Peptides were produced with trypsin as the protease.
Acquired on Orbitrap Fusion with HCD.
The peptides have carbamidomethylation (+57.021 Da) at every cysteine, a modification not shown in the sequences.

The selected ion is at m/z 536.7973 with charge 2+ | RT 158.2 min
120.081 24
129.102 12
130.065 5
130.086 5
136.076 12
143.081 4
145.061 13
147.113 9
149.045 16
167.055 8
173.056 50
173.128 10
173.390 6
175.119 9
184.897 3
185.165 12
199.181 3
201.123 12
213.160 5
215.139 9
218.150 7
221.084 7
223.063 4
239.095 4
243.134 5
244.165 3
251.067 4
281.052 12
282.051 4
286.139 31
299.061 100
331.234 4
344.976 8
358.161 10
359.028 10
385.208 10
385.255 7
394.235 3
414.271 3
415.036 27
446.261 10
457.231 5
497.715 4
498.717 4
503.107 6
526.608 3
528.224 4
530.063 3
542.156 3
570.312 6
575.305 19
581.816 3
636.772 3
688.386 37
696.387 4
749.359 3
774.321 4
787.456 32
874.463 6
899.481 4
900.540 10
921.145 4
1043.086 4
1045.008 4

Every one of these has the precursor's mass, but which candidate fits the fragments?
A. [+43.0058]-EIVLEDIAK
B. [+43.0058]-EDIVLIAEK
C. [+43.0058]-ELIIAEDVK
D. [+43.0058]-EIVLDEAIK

The answer is A.

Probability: 90%
Explained peaks: y1-H2O 129.102; y1-NH3 130.086; a1 145.061; y1 147.113; b1 173.056; y2-NH3 201.123; y2 218.150; b2 286.139; y3 331.234; int(LED) 358.161; b3 385.208; y7++ 394.235; y4 446.261; int(VLED) 457.231; y5 575.305; y6 688.386; y7 787.456; y8 900.540